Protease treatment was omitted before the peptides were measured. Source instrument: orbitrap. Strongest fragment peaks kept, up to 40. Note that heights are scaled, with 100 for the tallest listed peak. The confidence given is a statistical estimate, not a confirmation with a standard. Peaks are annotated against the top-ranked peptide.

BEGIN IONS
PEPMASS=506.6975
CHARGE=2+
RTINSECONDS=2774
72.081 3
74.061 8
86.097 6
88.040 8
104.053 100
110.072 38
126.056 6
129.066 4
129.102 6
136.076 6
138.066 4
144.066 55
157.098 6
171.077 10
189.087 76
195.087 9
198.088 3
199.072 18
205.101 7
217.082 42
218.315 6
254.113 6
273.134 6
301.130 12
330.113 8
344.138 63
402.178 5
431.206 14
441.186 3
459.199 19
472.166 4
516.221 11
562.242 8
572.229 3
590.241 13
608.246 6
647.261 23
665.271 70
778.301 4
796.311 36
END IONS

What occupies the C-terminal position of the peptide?
Methionine [M].

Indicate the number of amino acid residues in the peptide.
Length: 9 residues.

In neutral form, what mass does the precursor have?
Neutral mass: 1011.380 Da; formula: (m/z − 1.00728) × 2.

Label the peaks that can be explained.
74.06 [immonium T], 88.04 [a1], 104.05 [immonium M], 110.07 [immonium H], 136.08 [immonium Y], 189.09 [a2], 195.09 [HG internal], 199.07 [b2-H2O], 217.08 [b2], 273.13 [YH-CO internal], 301.13 [YH internal], 330.11 [b3-H2O], 344.14 [y3], 402.18 [TYH internal], 459.20 [GTYH internal], 590.24 [y5-H2O], 608.25 [y5], 647.26 [y6-H2O], 665.27 [y6], 778.30 [y7-H2O], 796.31 [y7]

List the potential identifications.
DTMGTYHGM [98%]

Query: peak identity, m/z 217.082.
m/z 217.082 = b2; the first 2 residues (DT), charge 1+.